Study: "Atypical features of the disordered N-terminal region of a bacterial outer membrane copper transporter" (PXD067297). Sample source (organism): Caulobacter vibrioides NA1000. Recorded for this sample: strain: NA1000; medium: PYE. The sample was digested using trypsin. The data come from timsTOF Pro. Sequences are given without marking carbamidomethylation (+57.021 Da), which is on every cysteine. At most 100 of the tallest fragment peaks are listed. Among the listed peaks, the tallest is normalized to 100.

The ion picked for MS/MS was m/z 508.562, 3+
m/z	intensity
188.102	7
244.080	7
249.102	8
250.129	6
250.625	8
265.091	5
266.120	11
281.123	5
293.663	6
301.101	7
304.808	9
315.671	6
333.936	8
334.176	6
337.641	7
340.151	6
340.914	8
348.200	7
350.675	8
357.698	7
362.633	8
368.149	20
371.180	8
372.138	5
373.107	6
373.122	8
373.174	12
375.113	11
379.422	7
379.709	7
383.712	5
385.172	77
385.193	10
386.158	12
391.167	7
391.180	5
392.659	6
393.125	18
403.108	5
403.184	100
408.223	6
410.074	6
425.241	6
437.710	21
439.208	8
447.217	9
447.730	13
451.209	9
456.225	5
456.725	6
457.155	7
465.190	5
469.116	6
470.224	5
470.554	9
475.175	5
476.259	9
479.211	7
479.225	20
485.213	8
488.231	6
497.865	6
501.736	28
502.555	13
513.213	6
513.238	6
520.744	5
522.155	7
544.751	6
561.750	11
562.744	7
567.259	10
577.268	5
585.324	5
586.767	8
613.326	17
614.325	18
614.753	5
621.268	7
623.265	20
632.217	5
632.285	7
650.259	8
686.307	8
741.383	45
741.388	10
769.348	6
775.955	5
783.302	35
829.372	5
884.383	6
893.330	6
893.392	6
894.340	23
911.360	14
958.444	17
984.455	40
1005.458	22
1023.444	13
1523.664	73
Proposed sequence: HQHPLQCTMEKD
Confidence: 0.99
Molecular formula: C62H98N20O21S2
Calculated mass: 1522.6657 Da
Share of listed intensity explained: 45%
Backbone bonds with an ion: 8 of 11
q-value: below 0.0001
Protein: ATP-dependent Clp protease adapter protein ClpS (clpS, B8GZM8)
Location: 98-109
Protein's organism: Caulobacter vibrioides
Observed mass: 1522.664 Da
Residues the ladder does not order: H1-Q2, E10-D12
Annotated peaks: {"391.180": "y3", "623.265": "y5", "783.302": "y6", "911.360": "y7", "266.120": "b2", "403.184": "b3", "250.625": "b4^2+", "613.326": "b5", "741.383": "b6", "451.209": "b7^2+", "501.736": "b8^2+", "567.259": "b9^2+", "373.174": "y3-H2O", "894.340": "y7-NH3", "621.268": "y10-NH3^2+", "249.102": "b2-NH3", "385.172": "b3-H2O", "386.158": "b3-NH3", "884.383": "b7-NH3", "984.455": "b8-H2O", "585.324": "a5", "502.555": "parent-H2O^3+", "375.113": "int CTM-H2O", "393.125": "int CTM", "476.259": "int QHPL"}